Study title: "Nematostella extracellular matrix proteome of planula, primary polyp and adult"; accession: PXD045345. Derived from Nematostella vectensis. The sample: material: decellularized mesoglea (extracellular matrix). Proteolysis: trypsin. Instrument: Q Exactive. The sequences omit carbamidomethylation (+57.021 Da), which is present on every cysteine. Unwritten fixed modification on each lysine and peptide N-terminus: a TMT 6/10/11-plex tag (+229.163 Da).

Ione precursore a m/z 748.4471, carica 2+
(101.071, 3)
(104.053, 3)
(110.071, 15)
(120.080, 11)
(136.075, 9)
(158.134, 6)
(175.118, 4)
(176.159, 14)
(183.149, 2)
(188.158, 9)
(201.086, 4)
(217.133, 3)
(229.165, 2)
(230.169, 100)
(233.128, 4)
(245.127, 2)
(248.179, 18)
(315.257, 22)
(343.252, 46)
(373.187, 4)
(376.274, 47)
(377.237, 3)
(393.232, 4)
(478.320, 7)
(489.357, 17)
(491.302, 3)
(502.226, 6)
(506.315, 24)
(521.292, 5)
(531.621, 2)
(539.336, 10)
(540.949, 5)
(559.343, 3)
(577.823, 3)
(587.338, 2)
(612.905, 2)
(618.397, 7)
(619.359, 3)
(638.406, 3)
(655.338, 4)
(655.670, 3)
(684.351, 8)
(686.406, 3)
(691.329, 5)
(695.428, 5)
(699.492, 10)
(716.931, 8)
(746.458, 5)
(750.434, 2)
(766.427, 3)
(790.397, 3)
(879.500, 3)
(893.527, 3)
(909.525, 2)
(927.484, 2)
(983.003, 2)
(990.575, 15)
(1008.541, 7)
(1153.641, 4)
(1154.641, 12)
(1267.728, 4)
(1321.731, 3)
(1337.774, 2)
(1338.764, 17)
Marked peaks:
y1: 376.27
y2: 489.36
y3: 618.40
y4: 746.46
y5: 893.53
y6: 990.58
y7: 1153.64
b1: 343.25
b2: 506.32
b4: 750.43
a1: 315.26
a2: 478.32
int(PFQ): 373.19
int(PFQE): 502.23
imm Q: 101.07
imm F: 120.08
imm Y: 136.08
whole tag: 230.17
Ranked matches:
#1 LYPFQEIK 0.99
Mods: only the fixed ones
Formula: C67[13C]8H116N12[15N]2O17
Organism: Nematostella vectensis
Neutral mass: 1494.880 Da